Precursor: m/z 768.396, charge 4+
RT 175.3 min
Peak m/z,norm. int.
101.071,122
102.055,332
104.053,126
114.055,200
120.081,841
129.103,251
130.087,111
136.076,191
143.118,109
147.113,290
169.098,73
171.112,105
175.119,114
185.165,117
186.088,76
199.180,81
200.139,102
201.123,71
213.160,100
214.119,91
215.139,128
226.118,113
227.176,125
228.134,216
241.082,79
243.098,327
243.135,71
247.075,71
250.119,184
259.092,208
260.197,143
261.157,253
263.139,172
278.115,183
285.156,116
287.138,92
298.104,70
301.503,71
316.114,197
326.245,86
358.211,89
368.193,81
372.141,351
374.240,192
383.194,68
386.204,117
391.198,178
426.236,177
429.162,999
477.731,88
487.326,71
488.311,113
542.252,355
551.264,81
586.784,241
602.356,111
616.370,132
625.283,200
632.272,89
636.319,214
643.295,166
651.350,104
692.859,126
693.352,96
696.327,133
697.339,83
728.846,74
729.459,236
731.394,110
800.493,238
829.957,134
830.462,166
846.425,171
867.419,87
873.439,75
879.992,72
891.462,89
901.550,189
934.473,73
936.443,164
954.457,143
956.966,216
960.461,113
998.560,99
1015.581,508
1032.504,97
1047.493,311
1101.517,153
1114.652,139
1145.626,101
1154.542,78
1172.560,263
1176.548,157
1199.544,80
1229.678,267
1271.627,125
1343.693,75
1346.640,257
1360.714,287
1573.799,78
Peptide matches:
* TPGGLPQTDSFAVLLVQGLESNDEDILNK (confidence 0.95)
Elemental formula: C134H216N34O48; Monoisotopic mass: 3069.5506 Da; Backbone bonds with an ion: 19 of 28; Observed mass: 3069.555 Da
Peak identities: imm. Q 101.071; imm. E 102.055; imm. F 120.081; y1-H2O 129.103; y1-NH3 130.087; y1 147.113; a2 171.112; a3 228.134; y2 261.157; VQG internal 285.156; VLL internal 326.245; y3 374.240; b5 426.236; y4 487.326; y5 602.356; y11-H2O(2+) 636.319; b7 651.350; y13-H2O(2+) 728.846; y6 731.394; y7 846.425; b9 867.419; y16-H2O(2+) 891.462; b10-H2O 936.443; b10 954.457; y8 960.461; y9 1047.493; b11 1101.517; b12-H2O 1154.542; b12 1172.560; y10 1176.548; b13 1271.627; y12 1346.640; y14 1573.799

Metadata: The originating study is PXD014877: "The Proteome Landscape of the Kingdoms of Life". Peptides were produced with trypsin as the protease. Setup: Q Exactive, HCD.